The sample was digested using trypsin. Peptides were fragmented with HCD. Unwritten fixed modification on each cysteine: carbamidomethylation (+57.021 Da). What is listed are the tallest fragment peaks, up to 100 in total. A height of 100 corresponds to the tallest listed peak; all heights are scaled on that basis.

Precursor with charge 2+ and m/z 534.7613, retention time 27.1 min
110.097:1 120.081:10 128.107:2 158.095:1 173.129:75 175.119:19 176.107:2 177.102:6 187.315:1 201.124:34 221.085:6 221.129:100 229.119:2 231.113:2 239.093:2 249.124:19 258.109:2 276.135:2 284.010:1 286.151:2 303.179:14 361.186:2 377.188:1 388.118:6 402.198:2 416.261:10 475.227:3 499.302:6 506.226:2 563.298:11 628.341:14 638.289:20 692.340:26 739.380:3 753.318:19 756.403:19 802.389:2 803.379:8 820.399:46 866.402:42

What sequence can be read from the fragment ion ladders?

In neutral form, the 2+ precursor at m/z 534.7613 has a mass of 1067.508 Da.

Reading from the C-terminal end, the y series starts at water plus a proton (19.018):
y1 175.119: +156.101 = R
y2 303.179: +128.060 = Q
y3 416.261: +113.082 = L/I
y4 563.298: +147.037 = M(+15.99)
y5 692.340: +129.042 = E
y6 820.399: +128.059 = Q
Taking the last y ion from MH+ leaves 248.12 = a gap that could be F + T

b ladder, read from the N-terminal end, beginning with a proton (1.007):
b2 249.124: +248.117 = a gap that could be F + T
b4 506.226: +257.102 = a gap that could be A + W, or C(+57.02) + P, or E + Q

Reading, N- to C-terminus: <248.117>QEM[Oxidation]LQR (unresolved stretches are given as masses). I and L are not distinguished.

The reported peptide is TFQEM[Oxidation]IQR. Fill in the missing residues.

248.117 = TF (calculated 248.116)
Peptide mass: 1067.507 Da (calculated).

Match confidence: very strong
Peak annotations: {"175.12": "y1 +R", "303.18": "y2 +Q", "416.26": "y3 +I", "563.30": "y4 +M[Oxidation]", "692.34": "y5 +E", "820.40": "y6 +Q", "249.12": "b2 +TF", "506.23": "b4 +QE", "158.10": "y1-NH3", "286.15": "y2-NH3", "499.30": "y4-CH4SO", "628.34": "y5-CH4SO", "756.40": "y6-CH4SO", "802.39": "y6-H2O", "803.38": "y6-NH3", "475.23": "y7-H2O^2", "231.11": "b2-H2O", "221.13": "a2", "258.11": "internal QE", "276.14": "internal FQ", "120.08": "imm(F)"}